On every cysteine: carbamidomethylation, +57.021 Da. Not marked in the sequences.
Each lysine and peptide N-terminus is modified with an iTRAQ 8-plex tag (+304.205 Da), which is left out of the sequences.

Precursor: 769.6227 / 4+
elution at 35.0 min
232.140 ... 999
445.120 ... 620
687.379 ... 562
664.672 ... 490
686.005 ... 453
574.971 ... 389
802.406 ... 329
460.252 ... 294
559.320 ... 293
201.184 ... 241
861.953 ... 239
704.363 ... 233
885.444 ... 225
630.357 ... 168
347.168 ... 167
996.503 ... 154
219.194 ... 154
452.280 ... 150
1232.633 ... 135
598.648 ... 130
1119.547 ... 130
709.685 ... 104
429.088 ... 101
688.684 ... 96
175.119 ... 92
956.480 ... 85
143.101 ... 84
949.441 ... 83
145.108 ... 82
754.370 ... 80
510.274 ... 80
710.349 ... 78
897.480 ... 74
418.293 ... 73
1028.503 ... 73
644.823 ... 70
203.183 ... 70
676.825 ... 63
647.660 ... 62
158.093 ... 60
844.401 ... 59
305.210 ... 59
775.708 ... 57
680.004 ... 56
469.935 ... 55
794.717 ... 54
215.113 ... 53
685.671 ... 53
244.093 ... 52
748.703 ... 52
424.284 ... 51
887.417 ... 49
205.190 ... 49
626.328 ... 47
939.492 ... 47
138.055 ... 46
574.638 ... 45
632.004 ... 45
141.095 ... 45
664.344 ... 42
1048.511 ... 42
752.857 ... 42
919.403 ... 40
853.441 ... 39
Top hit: FHDKRDAEDAM[+15.9949]DAM[+15.9949]DGAVLDGR, secure, 99%
Monoisotopic mass: 3074.4647 Da
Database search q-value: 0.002
Protein match: Serine/arginine-rich splicing factor 2 (Srsf2, Q6PDU1)
Location: 62-83
Measured neutral mass: 3074.462 Da
Peak annotations: y_1 175.119 | y_2 232.140 | y_3 347.168 | y_4 460.252 | y_5 559.320 | y_6 630.357 | y_7 687.379 | y_8 802.406 | y_9 949.441 | b_1 452.280 | b_3 704.363 | b_6^3+ 469.935 | b_9^2+ 861.953 | b_9^3+ 574.971 | b_10^2+ 897.480 | b_10^3+ 598.648 | b_11^3+ 647.660 | b_12^2+ 1028.503 | b_12^3+ 686.005 | b_13^3+ 709.685 | y_1-17 158.093 | y_2-17 215.113 | y_9-64 885.444 | y_10-64 956.480 | b_9-17^2+ 853.441 | a_1 424.284 | internal DGA 244.093 | cleaved tag 305.210

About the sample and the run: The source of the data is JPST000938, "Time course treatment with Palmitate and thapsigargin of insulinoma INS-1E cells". Sample: Rattus rattus. Recorded for this sample: material: INS-1E insulinoma cells; strain: INS-1E. Enzyme used for proteolysis: trypsin. Measured on LTQ Orbitrap Velos (HCD).